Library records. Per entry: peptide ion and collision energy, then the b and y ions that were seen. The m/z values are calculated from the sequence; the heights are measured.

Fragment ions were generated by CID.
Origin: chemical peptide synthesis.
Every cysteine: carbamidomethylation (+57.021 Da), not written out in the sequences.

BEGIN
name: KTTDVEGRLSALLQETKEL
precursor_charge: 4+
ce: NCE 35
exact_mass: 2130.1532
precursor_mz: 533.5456
195.12; 0.004 y3++ | 230.15; 0.011 b2 | 261.14; 0.023 y2 | 273.15; 0.003 b5++ | 310.17; 0.017 y5++
331.20; 0.005 b3 | 334.19; 0.002 b9+++ | 363.20; 0.003 b10+++ | 366.18; 0.025 b7++ | 374.20; 0.252 y6++
386.88; 0.005 b11+++ | 389.24; 0.052 y3 | 424.57; 0.058 b12+++ | 430.74; 0.088 y7++ | 444.23; 0.009 b8++
446.22; 0.028 b4 | 462.26; 0.562 b13+++ | 487.28; 0.017 y8++ | 490.29; 0.222 y4 | 500.77; 0.090 b9++
504.95; 0.291 b14+++ | 544.29; 0.020 b10++ | 545.29; 0.008 b5 | 547.97; 0.202 b15+++ | 562.65; 0.012 y15+++
566.32; 0.015 y10++ | 579.81; 0.175 b11++ | 581.65; 0.088 b16+++ | 619.33; 0.374 y5 | 622.86; 0.022 y11++
634.68; 0.024 y17+++ | 636.35; 1.000 b12++ | 674.34; 0.027 b6 | 692.89; 0.904 b13++ | 729.42; 0.046 y13++
731.36; 0.042 b7 | 747.39; 0.197 y6 | 756.92; 0.187 b14++ | 821.44; 0.030 b15++ | 843.48; 0.006 y15++
860.47; 0.007 y7 | 871.97; 0.078 b16++ | 887.46; 0.001 b8 | 936.02; 0.014 b17++ | 951.51; 0.001 y17++
973.56; 0.001 y8 | 1000.54; 0.001 b18++ | 1000.54; 0.001 b9 | 1044.59; 0.001 y9 | 1131.63; 0.001 y10
1158.61; 0.001 b11
END

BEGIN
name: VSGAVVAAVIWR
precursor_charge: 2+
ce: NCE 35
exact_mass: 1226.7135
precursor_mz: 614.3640
175.12; 0.020 y1 | 187.11; 0.014 b2 | 244.13; 0.022 b3 | 315.17; 0.243 b4 | 358.22; 0.011 y6++
361.20; 0.423 y2 | 414.23; 0.421 b5 | 457.28; 0.022 y8++ | 474.28; 0.433 y3 | 492.80; 0.013 y9++
513.30; 0.335 b6 | 521.31; 0.035 y10++ | 564.83; 0.022 y11++ | 573.35; 0.403 y4 | 584.34; 0.317 b7
644.39; 0.537 y5 | 655.38; 0.279 b8 | 715.42; 0.754 y6 | 754.45; 0.284 b9 | 814.49; 1.000 y7
867.53; 0.288 b10 | 913.56; 0.312 y8 | 984.60; 0.024 y9 | 1041.62; 0.095 y10 | 1053.61; 0.111 b11
1128.65; 0.015 y11
END

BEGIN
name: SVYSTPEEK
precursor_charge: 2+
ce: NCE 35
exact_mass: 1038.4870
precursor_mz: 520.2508
147.11; 0.001 y1 | 187.11; 0.222 b2 | 276.16; 0.014 y2 | 302.15; 0.001 y5++ | 345.67; 0.001 y6++
350.17; 0.090 b3 | 405.20; 0.005 y3 | 427.20; 0.370 y7++ | 437.20; 0.043 b4 | 476.73; 0.012 y8++
502.25; 0.365 y4 | 538.25; 0.023 b5 | 603.30; 0.102 y5 | 635.30; 0.001 b6 | 690.33; 0.215 y6
764.35; 0.011 b7 | 853.39; 1.000 y7 | 893.39; 0.074 b8 | 952.46; 0.001 y8
END

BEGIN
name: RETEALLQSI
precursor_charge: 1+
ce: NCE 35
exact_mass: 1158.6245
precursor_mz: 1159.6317
347.19; 0.008 y3 | 387.20; 0.092 b3 | 460.28; 0.013 y4 | 516.24; 1.000 b4 | 573.36; 0.012 y5
587.28; 0.228 b5 | 644.40; 0.006 y6 | 700.36; 0.343 b6 | 773.44; 0.008 y7 | 813.45; 0.629 b7
874.49; 0.015 y8 | 941.51; 0.798 b8 | 1003.53; 0.025 y9 | 1028.54; 0.953 b9
END

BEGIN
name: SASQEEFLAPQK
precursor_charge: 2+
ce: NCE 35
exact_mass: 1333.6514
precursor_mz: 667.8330
246.11; 0.005 b3 | 275.17; 0.014 y2 | 372.22; 0.875 y3 | 374.17; 0.023 b4 | 443.26; 1.000 y4
503.21; 0.061 b5 | 545.28; 0.053 y9++ | 556.35; 0.128 y5 | 588.80; 0.308 y10++ | 624.32; 0.007 y11++
632.25; 0.051 b6 | 703.41; 0.133 y6 | 779.32; 0.077 b7 | 832.46; 0.160 y7 | 892.40; 0.637 b8
961.50; 0.123 y8 | 963.44; 0.750 b9 | 1060.49; 0.008 b10 | 1089.56; 0.021 y9 | 1176.59; 0.029 y10
1188.55; 0.098 b11
END

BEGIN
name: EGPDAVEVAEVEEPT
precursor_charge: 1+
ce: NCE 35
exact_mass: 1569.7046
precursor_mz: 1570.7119
470.19; 0.004 b5 | 475.20; 0.001 y4 | 569.26; 0.019 b6 | 574.27; 0.001 y5 | 698.30; 0.036 b7
703.31; 0.001 y6 | 774.35; 0.005 y7 | 797.37; 0.083 b8 | 868.40; 0.102 b9 | 873.42; 0.006 y8
997.45; 0.188 b10 | 1002.46; 0.010 y9 | 1096.52; 0.344 b11 | 1101.53; 0.002 y10 | 1172.57; 0.003 y11
1225.56; 0.291 b12 | 1287.60; 0.001 y12 | 1354.60; 1.000 b13 | 1384.65; 0.009 y13 | 1441.67; 0.001 y14
1451.65; 0.023 b14
END

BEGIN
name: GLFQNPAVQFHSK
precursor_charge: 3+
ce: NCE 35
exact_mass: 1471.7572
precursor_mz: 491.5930
147.11; 0.002 y1 | 171.11; 0.042 b2 | 186.11; 0.001 y3++ | 234.14; 0.002 y2 | 318.18; 0.017 b3
323.67; 0.003 y5++ | 371.20; 0.003 y3 | 373.20; 0.004 y6++ | 408.72; 0.004 y7++ | 446.24; 0.009 b4
457.25; 0.020 y8++ | 514.27; 0.074 y9++ | 518.27; 0.003 y4 | 560.28; 0.005 b5 | 578.30; 0.167 y10++
620.32; 0.002 b11++ | 646.33; 0.012 y5 | 651.83; 1.000 y11++ | 657.34; 0.004 b6 | 663.83; 0.006 b12++
708.38; 0.002 y12++ | 728.37; 0.003 b7 | 745.40; 0.006 y6 | 816.44; 0.001 y7 | 827.44; 0.003 b8
913.49; 0.004 y8 | 955.50; 0.001 b9 | 1027.53; 0.002 y9
END